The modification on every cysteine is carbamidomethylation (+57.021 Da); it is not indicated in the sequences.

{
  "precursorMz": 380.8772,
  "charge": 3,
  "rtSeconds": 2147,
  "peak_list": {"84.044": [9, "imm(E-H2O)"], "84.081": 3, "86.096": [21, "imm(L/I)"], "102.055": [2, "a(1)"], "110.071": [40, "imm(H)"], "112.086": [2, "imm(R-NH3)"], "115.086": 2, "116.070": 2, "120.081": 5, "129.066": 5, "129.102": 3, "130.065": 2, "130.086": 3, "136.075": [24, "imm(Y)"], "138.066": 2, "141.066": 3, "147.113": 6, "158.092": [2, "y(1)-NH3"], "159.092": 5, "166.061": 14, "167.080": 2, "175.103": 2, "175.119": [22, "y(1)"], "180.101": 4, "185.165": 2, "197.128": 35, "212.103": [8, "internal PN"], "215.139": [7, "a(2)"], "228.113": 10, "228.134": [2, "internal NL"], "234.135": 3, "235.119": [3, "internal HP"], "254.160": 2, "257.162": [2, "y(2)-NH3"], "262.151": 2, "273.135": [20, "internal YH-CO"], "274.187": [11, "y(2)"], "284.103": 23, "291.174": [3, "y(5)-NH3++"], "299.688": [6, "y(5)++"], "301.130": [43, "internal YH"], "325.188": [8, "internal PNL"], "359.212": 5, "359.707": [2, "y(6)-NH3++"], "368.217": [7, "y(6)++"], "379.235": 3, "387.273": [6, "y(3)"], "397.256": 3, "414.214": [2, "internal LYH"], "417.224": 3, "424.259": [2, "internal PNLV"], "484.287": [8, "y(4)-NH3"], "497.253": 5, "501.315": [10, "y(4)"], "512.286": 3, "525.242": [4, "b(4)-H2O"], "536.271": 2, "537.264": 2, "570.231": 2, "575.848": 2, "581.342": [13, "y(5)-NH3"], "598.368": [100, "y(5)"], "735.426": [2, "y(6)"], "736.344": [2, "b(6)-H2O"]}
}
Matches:
* ELYHPNLVR [confident]
Mods: none
Calculated monoisotopic mass: 1139.6087 Da
Bonds covered: 6 of 8
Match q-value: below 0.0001
Species: Toxoplasma gondii
Precursor neutral mass: 1139.610 Da
Order not fixed by the main ion series: E1-Y3

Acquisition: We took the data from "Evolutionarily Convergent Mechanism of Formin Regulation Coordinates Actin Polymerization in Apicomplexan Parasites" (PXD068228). Sample from Toxoplasma gondii ME49. Sample details: strain: ME49; extract: in-gel tryptic digest. The protein sample was treated with trypsin for digestion. For these measurements the instrument was Orbitrap Eclipse.